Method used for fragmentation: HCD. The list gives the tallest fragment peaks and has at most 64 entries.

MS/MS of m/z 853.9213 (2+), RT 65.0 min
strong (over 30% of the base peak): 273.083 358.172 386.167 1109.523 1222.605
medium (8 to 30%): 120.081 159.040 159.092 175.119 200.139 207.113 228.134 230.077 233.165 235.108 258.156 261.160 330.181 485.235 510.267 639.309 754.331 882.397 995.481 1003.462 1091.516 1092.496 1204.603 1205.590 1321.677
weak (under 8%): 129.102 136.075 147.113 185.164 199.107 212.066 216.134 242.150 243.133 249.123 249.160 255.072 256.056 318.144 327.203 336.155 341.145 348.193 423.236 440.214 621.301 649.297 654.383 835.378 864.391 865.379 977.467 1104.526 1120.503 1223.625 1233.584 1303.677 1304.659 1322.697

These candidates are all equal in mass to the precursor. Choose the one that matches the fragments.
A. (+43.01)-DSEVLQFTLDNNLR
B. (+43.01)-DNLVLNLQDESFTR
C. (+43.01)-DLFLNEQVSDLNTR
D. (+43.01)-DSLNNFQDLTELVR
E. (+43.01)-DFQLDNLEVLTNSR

(+43.01)-DNLVLNLQDESFTR, listed as B. The b and y ion matches total 3 for A, 14 for B, 2 for C, 3 for D and 2 for E.

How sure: secure, 99%
Fragment assignments:
120.081 → immonium F
159.040 → b1+
175.119 → y1+
200.139 → int(NL-CO)
207.113 → int(SF-CO)
228.134 → int(NL)
235.108 → int(SF)
242.150 → int(LQ)
249.123 → int(FT)
255.072 → b2-H2O+
256.056 → b2-NH3+
258.156 → y2-H2O+
273.083 → b2+
318.144 → int(SFT-H2O)
327.203 → int(NLV)
336.155 → int(SFT)
358.172 → a3+
386.167 → b3+
423.236 → y3+
485.235 → b4+
510.267 → y4+
621.301 → y5-H2O+
639.309 → y5+
754.331 → y6+
864.391 → y7-H2O+
882.397 → y7+
977.467 → y8-H2O+
995.481 → y8+
1091.516 → y9-H2O+
1092.496 → y9-NH3+
1109.523 → y9+
1204.603 → y10-H2O+
1205.590 → y10-NH3+
1222.605 → y10+
1304.659 → y11-NH3+
1321.677 → y11+